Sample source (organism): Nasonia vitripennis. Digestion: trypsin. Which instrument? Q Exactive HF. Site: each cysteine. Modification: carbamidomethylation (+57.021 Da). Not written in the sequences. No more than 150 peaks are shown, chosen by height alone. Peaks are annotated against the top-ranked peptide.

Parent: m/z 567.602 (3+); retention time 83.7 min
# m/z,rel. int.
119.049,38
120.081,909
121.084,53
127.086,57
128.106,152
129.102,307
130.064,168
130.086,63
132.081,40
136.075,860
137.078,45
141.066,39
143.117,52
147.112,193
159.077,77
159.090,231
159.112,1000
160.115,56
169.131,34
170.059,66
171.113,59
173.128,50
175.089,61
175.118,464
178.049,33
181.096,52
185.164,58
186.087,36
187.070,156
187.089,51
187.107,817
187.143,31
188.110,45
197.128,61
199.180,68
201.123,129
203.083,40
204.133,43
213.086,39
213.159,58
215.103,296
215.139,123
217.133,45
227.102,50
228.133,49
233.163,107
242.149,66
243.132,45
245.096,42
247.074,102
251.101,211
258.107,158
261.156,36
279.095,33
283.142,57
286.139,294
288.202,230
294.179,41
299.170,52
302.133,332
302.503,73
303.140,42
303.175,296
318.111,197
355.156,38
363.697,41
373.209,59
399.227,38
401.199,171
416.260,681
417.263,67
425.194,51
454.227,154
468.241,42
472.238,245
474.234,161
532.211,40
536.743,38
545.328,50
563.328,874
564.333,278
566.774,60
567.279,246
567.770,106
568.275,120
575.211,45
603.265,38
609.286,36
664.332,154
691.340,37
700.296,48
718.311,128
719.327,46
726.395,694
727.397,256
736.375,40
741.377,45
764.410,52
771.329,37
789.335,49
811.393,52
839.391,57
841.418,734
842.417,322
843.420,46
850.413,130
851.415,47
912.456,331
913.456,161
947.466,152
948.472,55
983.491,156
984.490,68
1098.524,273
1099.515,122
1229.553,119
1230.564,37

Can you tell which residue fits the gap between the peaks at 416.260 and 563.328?
The distance between the peaks is 147.068, which fits the residue mass of phenylalanine (F), 147.068.

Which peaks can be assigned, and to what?
y1 +R at 175.118 | y2 +Q at 303.175 | y3 +L at 416.260 | y4 +F at 563.328 | y5 +Y at 726.395 | y5^2 at 363.697 | y6 +D at 841.418 | y7 +A at 912.456 | y8 +A at 983.491 | y9 +D at 1098.524 | y10 +M at 1229.553 | b2 +SV at 187.107 | b3 +D at 302.133 | b4 +V at 401.199 | b5 +A at 472.238 | b7 +MD at 718.311 | b8 +A at 789.335 | y3-17 at 399.227 | y12-18^2 at 691.340 | b5-18 at 454.227 | b7-18 at 700.296 | b8-18 at 771.329 | a2 at 159.112 | a4 at 373.209 | int(VA-28) at 143.117 | int(DA-28) at 159.077 | int(VA) at 171.113 | int(AM-28) at 175.089 | int(DA) at 187.070 | int(AM) at 203.083 | int(VD) at 215.103 | int(FL-28) at 233.163 | int(LQ) at 242.149 | int(MD) at 247.074 | int(DY-28) at 251.101 | int(DAA) at 258.107 | int(FL) at 261.156 | int(DY) at 279.095 | int(DVA) at 286.139 | int(AMD) at 318.111 | Imm-F at 120.081 | Imm-Y at 136.075 | Imm-F+i at 121.084 | Imm-Y+i at 137.078 | a2+i at 160.115 | b2+i at 188.110 | b3+i at 303.140 | y3+i at 417.263 | y4+i at 564.333 | y5+i at 727.397 | y6+i at 842.417 | y6+2i at 843.420 | y7+i at 913.456 | y8+i at 984.490 | y10+i at 1230.564

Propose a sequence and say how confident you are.
  SVDVAMDAADYFLQR, probability 99%

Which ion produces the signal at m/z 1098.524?
The annotation at m/z 1098.524 is y9, which stands for the last 9 residues (DAADYFLQR), charge 1+.